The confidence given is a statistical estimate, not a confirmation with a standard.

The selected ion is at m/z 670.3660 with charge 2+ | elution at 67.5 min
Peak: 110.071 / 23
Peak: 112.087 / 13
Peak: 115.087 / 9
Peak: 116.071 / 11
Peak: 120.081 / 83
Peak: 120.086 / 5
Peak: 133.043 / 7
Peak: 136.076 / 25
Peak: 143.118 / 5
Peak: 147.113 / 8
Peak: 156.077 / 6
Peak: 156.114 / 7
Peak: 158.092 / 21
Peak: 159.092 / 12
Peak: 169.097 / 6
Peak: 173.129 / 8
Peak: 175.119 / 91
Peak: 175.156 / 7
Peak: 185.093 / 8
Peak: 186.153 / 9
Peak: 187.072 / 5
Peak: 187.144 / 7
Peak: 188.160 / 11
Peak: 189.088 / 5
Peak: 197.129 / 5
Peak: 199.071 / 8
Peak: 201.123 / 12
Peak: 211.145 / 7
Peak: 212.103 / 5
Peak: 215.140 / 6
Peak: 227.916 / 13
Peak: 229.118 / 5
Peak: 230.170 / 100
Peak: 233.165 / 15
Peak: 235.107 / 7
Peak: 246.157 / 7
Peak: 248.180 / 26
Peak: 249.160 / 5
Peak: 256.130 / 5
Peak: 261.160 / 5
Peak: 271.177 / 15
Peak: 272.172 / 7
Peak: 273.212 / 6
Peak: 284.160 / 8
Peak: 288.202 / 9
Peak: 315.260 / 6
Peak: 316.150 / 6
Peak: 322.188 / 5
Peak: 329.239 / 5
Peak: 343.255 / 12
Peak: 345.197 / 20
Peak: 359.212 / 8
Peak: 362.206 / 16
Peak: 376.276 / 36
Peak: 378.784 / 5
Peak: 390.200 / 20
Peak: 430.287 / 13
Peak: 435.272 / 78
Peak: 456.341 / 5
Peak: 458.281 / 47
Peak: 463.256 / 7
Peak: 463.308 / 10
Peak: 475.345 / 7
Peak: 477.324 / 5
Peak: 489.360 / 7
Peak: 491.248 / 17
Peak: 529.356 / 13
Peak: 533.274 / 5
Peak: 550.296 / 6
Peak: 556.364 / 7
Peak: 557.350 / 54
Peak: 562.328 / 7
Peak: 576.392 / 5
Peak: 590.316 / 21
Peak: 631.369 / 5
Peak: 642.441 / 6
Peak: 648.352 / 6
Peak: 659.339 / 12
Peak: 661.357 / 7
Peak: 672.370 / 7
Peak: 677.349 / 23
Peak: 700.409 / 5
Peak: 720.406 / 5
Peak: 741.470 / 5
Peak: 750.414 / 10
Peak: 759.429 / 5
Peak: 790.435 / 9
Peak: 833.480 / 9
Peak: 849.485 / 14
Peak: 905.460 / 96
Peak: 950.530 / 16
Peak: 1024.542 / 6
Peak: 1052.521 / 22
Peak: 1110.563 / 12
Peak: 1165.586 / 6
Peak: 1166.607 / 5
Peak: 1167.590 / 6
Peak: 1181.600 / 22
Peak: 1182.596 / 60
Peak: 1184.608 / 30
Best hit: (tmt)-C(cam)TVSLDFIR [confident, 99%]
Monoisotopic mass: 1338.7169 Da | Share of listed intensity explained: 48% | Bonds covered: 8 of 8 | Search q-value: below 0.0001 | Source protein: Origin recognition complex subunit 5 (ORC5, O43913) | Precursor neutral mass: 1338.717 Da | Stretches of unproven order: none
Explained peaks:
m/z 112.09: imm(R-NH3)
m/z 120.08: imm(F)
m/z 133.04: imm(C(cam))
m/z 158.09: y1-NH3
m/z 175.12: y1
m/z 230.17: intact tag
m/z 271.18: y2-NH3
m/z 288.20: y2
m/z 316.15: internal SLD
m/z 362.21: a1
m/z 390.20: b1
m/z 435.27: y3
m/z 463.26: a2
m/z 491.25: b2
m/z 533.27: y4-NH3
m/z 550.30: y4
m/z 562.33: a3
m/z 590.32: b3
m/z 659.34: b4-H2O
m/z 661.36: precursor-H2O(2+)
m/z 677.35: b4
m/z 750.41: y6
m/z 790.44: b5
m/z 849.49: y7
m/z 905.46: b6
m/z 950.53: y8
m/z 1052.52: b7

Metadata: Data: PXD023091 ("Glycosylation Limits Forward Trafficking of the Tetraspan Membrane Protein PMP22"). Species sampled: Homo sapiens. The study asks how N-glycosylation and ER quality control factors limit plasma membrane trafficking of PMP22 and its Charcot-Marie-Tooth disease variants. Myc-tagged wild type, glycosylation-deficient N41Q and unstable L16P PMP22 were expressed in HEK293 cells and co-immunoprecipitated with anti-myc beads; interacting proteins were quantified by TMT 6-plex against mock (untagged) controls. Conditions of this sample: strain: HEK293; material: cell lysate; treatment: anti-myc co-immunoprecipitation (PMP22 bait); extract: anti-myc immunoprecipitate; method: TMT 6-plex, MudPIT LC-MS/MS. Proteins were proteolysed with trypsin. Fragmentation | HCD.